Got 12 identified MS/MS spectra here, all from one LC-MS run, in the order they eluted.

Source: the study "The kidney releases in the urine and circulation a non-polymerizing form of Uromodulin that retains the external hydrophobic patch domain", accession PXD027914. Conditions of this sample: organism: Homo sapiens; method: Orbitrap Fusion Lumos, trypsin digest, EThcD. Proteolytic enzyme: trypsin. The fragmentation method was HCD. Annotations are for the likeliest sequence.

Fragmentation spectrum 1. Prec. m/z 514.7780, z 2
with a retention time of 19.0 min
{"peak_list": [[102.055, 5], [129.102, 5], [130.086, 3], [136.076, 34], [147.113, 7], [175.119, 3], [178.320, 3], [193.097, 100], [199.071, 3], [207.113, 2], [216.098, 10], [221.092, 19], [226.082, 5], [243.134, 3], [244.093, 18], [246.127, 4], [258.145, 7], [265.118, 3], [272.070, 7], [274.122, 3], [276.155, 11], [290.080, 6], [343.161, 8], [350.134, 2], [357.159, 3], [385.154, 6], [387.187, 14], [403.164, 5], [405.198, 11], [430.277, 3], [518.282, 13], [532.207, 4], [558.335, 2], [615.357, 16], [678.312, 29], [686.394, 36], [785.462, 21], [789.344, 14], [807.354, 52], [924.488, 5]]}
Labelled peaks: {"175.119": "y1", "430.277": "y4", "558.335": "y5", "615.357": "y6", "686.394": "y7", "785.462": "y8", "244.093": "b2", "343.161": "b3", "226.082": "b2-H2O", "216.098": "a2", "102.055": "immonium E"}
Best hit: NEVAGQALAR
Conf.: confident
Lower-ranked matches: none close
Looks chimeric with: GYEC(+57.02)IEEK (2+, m/z 514.22): y1 147.113, b2 221.092, y2 276.155, b3 350.134, y3 405.198, y4 518.282, y5 678.312, y6 807.354

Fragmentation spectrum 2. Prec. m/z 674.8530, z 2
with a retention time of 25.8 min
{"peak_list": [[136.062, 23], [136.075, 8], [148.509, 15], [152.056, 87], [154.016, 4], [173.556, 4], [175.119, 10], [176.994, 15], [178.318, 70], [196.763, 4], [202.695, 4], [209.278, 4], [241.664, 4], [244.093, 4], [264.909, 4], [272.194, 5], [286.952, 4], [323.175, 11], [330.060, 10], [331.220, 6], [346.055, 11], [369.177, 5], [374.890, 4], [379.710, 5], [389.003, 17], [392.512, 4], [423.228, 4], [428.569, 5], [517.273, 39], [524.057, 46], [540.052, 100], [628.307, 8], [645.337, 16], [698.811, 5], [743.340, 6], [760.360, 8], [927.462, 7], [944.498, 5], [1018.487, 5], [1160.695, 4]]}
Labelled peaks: {"175.119": "y1", "331.220": "y2", "645.337": "y5", "760.360": "y6", "944.498": "y8", "1018.487": "b10", "628.307": "y5-NH3", "743.340": "y6-NH3", "927.462": "y8-NH3", "136.075": "immonium Y"}
Best hit: AAYVLADANERR
Conf.: probable
Lower-ranked matches: none close

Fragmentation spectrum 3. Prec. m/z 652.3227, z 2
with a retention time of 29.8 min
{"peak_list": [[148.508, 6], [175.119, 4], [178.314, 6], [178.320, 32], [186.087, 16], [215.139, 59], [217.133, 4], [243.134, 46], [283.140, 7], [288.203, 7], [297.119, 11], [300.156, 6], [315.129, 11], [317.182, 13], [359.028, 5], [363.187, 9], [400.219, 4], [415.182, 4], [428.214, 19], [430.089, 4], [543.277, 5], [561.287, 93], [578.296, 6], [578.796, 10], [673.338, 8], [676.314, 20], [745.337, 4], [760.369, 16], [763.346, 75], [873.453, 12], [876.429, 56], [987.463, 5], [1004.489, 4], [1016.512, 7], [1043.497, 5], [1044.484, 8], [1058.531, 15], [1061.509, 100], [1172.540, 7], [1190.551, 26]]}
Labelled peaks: {"363.187": "y3", "561.287": "y5", "676.314": "y6", "763.346": "y7", "876.429": "y8", "1004.489": "y9", "1061.509": "y10", "1190.551": "y11", "243.134": "b2", "300.156": "b3", "428.214": "b4", "543.277": "y5-H2O", "745.337": "y7-H2O", "987.463": "y9-NH3", "1043.497": "y10-H2O", "1044.484": "y10-NH3", "1172.540": "y11-H2O", "215.139": "a2", "400.219": "a4", "186.087": "internal GQ", "297.119": "internal EGQ-H2O", "315.129": "internal EGQ", "415.182": "internal PTSE"}
Best hit: IEGQLSDPTSEK
Conf.: confident
Lower-ranked matches: none close

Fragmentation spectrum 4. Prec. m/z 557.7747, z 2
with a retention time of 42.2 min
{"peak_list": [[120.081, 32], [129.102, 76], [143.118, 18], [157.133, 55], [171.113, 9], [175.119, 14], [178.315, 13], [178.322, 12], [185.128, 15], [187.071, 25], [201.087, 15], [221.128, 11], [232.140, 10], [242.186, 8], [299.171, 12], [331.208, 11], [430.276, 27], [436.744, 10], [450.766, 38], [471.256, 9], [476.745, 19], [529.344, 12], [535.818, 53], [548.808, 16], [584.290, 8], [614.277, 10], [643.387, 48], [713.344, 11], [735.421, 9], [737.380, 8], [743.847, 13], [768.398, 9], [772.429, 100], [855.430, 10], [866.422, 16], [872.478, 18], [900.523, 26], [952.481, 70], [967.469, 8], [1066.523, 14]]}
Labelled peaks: {"737.380": "y6", "866.422": "y7", "967.469": "y8", "129.102": "y1-H2O", "221.128": "a2", "120.081": "immonium F"}
Best hit: FTELNEAYK
Conf.: probable
Lower-ranked matches: none close

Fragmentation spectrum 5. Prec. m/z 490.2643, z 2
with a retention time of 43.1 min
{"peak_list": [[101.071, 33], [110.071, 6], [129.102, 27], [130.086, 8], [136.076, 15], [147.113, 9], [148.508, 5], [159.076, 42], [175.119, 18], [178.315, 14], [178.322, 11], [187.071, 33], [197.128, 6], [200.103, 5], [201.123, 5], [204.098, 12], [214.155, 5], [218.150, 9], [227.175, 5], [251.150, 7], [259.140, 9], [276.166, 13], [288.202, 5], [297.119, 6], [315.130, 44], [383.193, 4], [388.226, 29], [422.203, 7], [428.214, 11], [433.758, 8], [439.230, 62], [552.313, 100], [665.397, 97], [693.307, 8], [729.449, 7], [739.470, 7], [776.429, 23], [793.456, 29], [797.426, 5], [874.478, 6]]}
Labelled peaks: {"175.119": "y1", "276.166": "y2", "439.230": "y3", "552.313": "y4", "665.397": "y5", "793.456": "y6", "187.071": "b2", "315.130": "b3", "428.214": "b4", "259.140": "y2-NH3", "422.203": "y3-NH3", "776.429": "y6-NH3", "388.226": "y6-H2O^2", "297.119": "b3-H2O", "159.076": "a2", "200.103": "internal AQ", "227.175": "internal LI", "101.071": "immonium Q", "136.076": "immonium Y"}
Best hit: DAQLIYTR
Conf.: confident
Lower-ranked matches: none close

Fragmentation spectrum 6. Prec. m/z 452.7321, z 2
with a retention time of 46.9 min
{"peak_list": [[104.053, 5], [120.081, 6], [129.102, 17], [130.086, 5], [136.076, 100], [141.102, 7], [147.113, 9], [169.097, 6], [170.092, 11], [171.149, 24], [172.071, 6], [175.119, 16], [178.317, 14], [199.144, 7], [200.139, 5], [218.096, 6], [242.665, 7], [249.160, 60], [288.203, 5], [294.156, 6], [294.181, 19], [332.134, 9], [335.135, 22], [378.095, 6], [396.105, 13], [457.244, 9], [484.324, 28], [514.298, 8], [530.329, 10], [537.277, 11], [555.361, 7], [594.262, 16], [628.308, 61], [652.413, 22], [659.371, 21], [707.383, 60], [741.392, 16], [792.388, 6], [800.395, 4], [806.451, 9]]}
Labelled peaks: {"147.113": "y1", "294.181": "y2", "457.244": "y3", "628.308": "y5", "741.392": "y6", "129.102": "y1-H2O", "130.086": "y1-NH3", "249.160": "a2", "172.071": "internal GN", "335.135": "internal GNY", "120.081": "immonium F", "136.076": "immonium Y"}
Best hit: YIGNYFK
Conf.: confident
Lower-ranked matches: none close

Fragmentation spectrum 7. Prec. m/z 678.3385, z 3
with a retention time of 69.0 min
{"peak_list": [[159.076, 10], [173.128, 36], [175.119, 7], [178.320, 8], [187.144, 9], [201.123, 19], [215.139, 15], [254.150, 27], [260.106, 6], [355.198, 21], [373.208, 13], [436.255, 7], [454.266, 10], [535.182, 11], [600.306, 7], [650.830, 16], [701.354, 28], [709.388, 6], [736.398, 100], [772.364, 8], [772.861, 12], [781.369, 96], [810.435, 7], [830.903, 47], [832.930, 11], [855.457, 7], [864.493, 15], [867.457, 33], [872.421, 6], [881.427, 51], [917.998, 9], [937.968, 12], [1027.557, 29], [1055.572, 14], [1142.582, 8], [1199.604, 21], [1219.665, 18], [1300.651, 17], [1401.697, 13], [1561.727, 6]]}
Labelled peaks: {"175.119": "y1", "736.398": "y6", "864.493": "y7", "1027.557": "y8", "1142.582": "y9", "1199.604": "y10", "600.306": "y10^2", "1300.651": "y11", "650.830": "y11^2", "1401.697": "y12", "701.354": "y12^2", "1561.727": "y13", "781.369": "y13^2", "830.903": "y14^2", "881.427": "y15^2", "937.968": "y16^2", "159.076": "b2", "373.208": "b4", "772.364": "y13-H2O^2", "772.861": "y13-NH3^2", "872.421": "y15-H2O^2", "254.150": "b3-H2O", "355.198": "b4-H2O", "454.266": "b5-H2O", "173.128": "internal TV-CO", "187.144": "internal TL-CO", "201.123": "internal TV", "215.139": "internal TL", "260.106": "internal VC(+57.02)"}
Best hit: GTLTVC(+57.02)TTGDYKPYTSLR
Conf.: confident
Lower-ranked matches: none close

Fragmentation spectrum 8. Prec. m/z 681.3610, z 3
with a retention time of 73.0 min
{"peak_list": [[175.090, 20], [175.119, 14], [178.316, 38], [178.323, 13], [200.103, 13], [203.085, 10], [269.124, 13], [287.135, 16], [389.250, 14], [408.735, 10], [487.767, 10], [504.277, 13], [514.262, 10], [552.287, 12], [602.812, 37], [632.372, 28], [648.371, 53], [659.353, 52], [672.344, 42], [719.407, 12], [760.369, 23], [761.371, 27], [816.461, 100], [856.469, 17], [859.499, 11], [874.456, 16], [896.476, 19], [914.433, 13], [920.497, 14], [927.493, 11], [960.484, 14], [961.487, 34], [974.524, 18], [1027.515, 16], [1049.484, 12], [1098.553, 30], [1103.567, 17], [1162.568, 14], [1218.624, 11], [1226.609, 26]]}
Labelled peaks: {"648.371": "y6", "719.407": "y7", "816.461": "y8", "408.735": "y8^2", "856.469": "y16^2", "920.497": "y17^2", "203.085": "b2", "914.433": "b8", "1027.515": "b9", "514.262": "b9^2", "1098.553": "b10", "1226.609": "b11", "927.493": "y9-NH3", "175.090": "a2"}
Best hit: AMQGC(+57.02)RPLLAQPAPSVAFK
Conf.: probable
Lower-ranked matches: none close

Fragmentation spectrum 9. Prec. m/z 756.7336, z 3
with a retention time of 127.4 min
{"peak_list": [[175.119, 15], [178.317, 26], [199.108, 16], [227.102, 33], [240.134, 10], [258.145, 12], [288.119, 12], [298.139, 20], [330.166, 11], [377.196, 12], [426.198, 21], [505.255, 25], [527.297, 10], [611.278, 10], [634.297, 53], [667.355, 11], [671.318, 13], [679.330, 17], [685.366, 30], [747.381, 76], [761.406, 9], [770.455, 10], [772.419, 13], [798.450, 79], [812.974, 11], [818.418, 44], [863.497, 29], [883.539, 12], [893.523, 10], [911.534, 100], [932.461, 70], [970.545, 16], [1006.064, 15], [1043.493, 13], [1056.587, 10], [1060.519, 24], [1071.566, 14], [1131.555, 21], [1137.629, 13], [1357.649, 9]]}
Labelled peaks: {"175.119": "y1", "377.196": "y3", "505.255": "y4", "634.297": "y5", "747.381": "y6", "818.418": "y7", "932.461": "y8", "1060.519": "y9", "1131.555": "y10", "1357.649": "y12", "679.330": "y12^2", "527.297": "b4", "685.366": "b6", "798.450": "b7", "911.534": "b8", "1137.629": "b10", "761.406": "b14^2", "1043.493": "y9-NH3", "667.355": "b6-H2O", "893.523": "b8-H2O", "770.455": "a7", "883.539": "a8", "199.108": "internal PE-CO", "227.102": "internal PE", "298.139": "internal PEA", "426.198": "internal PEAQ", "611.278": "internal PEAQNA"}
Best hit: LYIHSALLPEAQNALEQAMR
Conf.: confident
Lower-ranked matches: none close

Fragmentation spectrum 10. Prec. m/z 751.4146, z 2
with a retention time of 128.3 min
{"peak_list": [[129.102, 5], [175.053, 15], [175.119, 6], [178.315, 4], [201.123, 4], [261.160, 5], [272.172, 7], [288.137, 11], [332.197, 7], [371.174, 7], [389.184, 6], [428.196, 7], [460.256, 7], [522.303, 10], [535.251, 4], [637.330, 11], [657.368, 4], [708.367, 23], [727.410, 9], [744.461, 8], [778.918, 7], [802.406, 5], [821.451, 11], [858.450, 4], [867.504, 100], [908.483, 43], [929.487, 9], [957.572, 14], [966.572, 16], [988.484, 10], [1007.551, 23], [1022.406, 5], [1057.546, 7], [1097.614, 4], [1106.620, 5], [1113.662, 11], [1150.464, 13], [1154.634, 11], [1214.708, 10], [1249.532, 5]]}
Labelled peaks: {"175.119": "y1", "272.172": "y2", "657.368": "y6", "867.504": "y8", "966.572": "y9", "1097.614": "y10", "1154.634": "y11", "288.137": "internal GMV", "389.184": "internal SLGM"}
Best hit: FSLGMVPLSGLQPR
Conf.: confident
Lower-ranked matches: none close

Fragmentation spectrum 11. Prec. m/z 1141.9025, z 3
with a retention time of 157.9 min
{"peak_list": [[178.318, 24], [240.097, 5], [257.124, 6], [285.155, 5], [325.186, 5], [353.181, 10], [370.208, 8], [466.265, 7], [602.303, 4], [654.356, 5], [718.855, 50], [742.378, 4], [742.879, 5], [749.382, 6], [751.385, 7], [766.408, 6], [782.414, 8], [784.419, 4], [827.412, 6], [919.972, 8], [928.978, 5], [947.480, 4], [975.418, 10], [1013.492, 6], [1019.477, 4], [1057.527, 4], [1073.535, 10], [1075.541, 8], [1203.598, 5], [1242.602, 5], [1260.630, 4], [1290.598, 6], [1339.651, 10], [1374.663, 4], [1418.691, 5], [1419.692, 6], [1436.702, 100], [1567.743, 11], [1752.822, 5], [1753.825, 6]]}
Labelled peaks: {"827.412": "y7", "1013.492": "y8", "1242.602": "y10", "1339.651": "y11", "1436.702": "y12", "718.855": "y12^2", "1567.743": "y13", "1752.822": "y15", "257.124": "b2", "370.208": "b3", "784.419": "b7", "947.480": "b8", "1075.541": "b9", "1203.598": "b11", "1260.630": "b12", "1418.691": "y12-H2O", "1073.535": "y19-H2O^2", "240.097": "b2-NH3", "353.181": "b3-NH3", "466.265": "b4-NH3", "766.408": "b7-H2O", "1057.527": "b9-H2O", "285.155": "internal AVN", "1419.692": "y12-H2O+i", "1753.825": "y15+i"}
Best hit: QQIIDSVYQGAGQLAVNAMPPTQWSYDTTIK
Conf.: probable
Lower-ranked matches: none close

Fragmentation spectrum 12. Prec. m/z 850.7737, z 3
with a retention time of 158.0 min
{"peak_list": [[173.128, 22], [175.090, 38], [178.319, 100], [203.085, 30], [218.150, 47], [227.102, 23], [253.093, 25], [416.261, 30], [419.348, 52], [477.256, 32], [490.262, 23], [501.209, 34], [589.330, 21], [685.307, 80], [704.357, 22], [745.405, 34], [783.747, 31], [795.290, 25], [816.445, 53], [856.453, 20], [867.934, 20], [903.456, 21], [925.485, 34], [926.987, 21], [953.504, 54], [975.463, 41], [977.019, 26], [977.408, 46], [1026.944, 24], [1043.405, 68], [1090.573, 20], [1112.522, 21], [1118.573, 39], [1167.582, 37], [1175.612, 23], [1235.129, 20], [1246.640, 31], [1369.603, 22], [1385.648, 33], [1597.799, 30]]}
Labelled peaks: {"218.150": "y2", "745.405": "y7", "816.445": "y8", "953.504": "y9", "477.256": "y9^2", "856.453": "y16^2", "203.085": "b2", "1385.648": "b13", "1597.799": "b15", "867.934": "b16^2", "903.456": "b17^2", "175.090": "a2"}
Best hit: AMLGTLDHGQVFDVLHALIEGDAK
Conf.: probable
Lower-ranked matches: none close